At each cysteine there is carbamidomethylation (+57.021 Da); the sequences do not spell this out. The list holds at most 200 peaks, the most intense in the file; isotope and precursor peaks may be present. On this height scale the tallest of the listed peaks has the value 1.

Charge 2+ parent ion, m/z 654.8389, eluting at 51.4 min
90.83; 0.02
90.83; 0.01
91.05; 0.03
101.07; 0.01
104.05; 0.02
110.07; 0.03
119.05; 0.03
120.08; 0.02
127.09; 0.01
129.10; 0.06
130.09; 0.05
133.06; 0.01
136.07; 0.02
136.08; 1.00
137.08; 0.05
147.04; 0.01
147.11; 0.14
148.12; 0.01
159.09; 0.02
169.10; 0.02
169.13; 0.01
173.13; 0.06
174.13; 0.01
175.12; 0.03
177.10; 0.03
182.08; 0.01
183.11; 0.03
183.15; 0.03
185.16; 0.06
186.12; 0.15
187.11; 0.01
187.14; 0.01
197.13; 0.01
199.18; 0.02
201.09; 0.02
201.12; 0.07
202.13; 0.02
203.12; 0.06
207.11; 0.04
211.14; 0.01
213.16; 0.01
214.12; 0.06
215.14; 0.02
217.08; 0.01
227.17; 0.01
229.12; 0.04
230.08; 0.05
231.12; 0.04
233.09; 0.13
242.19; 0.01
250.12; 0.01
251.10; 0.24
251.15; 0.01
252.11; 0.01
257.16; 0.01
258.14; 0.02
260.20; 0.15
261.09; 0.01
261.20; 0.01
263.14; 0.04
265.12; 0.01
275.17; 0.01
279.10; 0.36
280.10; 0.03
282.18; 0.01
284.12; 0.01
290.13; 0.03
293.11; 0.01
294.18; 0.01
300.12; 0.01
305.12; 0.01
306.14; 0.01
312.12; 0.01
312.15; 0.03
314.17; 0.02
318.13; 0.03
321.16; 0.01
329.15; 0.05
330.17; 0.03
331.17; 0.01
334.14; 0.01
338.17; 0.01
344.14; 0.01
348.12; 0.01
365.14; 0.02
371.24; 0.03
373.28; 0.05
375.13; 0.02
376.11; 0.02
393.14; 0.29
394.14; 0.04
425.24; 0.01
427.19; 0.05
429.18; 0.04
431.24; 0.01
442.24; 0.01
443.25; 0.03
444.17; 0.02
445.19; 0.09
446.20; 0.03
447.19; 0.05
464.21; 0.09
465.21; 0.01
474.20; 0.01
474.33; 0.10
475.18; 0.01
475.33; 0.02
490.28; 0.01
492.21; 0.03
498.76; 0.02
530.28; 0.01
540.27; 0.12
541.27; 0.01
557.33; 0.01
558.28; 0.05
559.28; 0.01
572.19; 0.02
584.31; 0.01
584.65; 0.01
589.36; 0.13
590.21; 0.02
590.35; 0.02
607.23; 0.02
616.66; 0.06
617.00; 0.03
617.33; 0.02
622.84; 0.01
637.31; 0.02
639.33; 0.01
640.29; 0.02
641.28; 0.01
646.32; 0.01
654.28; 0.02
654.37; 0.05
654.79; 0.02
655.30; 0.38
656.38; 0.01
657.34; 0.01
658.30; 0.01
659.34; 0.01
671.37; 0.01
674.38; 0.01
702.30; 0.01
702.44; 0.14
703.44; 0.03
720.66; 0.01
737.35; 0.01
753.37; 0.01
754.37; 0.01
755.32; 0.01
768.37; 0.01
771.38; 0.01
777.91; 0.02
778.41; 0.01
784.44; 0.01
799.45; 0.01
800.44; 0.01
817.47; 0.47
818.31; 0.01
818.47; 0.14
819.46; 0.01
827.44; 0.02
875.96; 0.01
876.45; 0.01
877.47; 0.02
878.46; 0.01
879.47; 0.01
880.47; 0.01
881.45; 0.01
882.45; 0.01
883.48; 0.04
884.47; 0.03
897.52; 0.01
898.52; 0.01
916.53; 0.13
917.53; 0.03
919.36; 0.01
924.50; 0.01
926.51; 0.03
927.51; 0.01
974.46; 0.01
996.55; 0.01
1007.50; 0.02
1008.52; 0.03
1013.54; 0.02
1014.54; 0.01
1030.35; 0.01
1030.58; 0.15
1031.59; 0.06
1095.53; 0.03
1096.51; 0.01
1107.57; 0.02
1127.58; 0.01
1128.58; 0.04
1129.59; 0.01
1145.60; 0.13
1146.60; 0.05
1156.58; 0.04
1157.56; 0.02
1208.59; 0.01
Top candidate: YDNVDIDTIIK - 0.99
Elemental formula: C58H93N13O21 | Precursor mass error: +1.8 ppm | Explained intensity: 64% | Protein match: Uncharacterized protein (PSYICH_LOCUS5071, A0A9P0CP93) | Organism: Psylliodes chrysocephalus | Neutral mass: 1307.663 Da
Peak annotations:
147.11  y1
260.20  y2
373.28  y3
474.33  y4
589.36  y5
702.44  y6
817.47  y7
916.53  y8
1030.58  y9
1145.60  y10
279.10  b2
393.14  b3
492.21  b4
129.10  y1-H2O
130.09  y1-NH3
242.19  y2-H2O
799.45  y7-H2O
800.44  y7-NH3
1013.54  y9-NH3
1128.58  y10-NH3
261.09  b2-H2O
375.13  b3-H2O
376.11  b3-NH3
475.18  b4-NH3
590.21  b5-NH3
702.30  b6-H2O
919.36  b8-NH3
251.10  a2
365.14  a3
464.21  a4
646.32  precursor-NH3 2+
186.12  internal-NV-CO
187.14  internal-TI-CO
197.13  internal-TI-H2O
199.18  internal-II-CO
201.12  internal-DI-CO
214.12  internal-NV
215.14  internal-TI
217.08  internal-DT
227.17  internal-II
229.12  internal-DI
230.08  internal-DN
312.15  internal-IDT-H2O
329.15  internal-DNV
330.17  internal-IDT
344.14  internal-DID
444.17  internal-DNVD
445.19  internal-DIDT
136.08  imm Y
137.08  imm Y M+1
148.12  y1 M+1
202.13  internal-DI-CO M+1
252.11  a2 M+1
261.20  y2 M+1
280.10  b2 M+1
331.17  internal-IDT M+1
394.14  b3 M+1
446.20  internal-DIDT M+1
475.33  y4 M+1
703.44  y6 M+1
818.47  y7 M+1
917.53  y8 M+1
1014.54  y9-NH3 M+1
1031.59  y9 M+1
1129.59  y10-NH3 M+1
1146.60  y10 M+1

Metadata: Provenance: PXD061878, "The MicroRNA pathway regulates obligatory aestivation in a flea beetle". Sample origin: Psylliodes chrysocephalus. Conditions of this sample: material: whole body, adult females (pool of 4). Protease used: trypsin. Acquisition details: instrument Q Exactive, fragmentation HCD.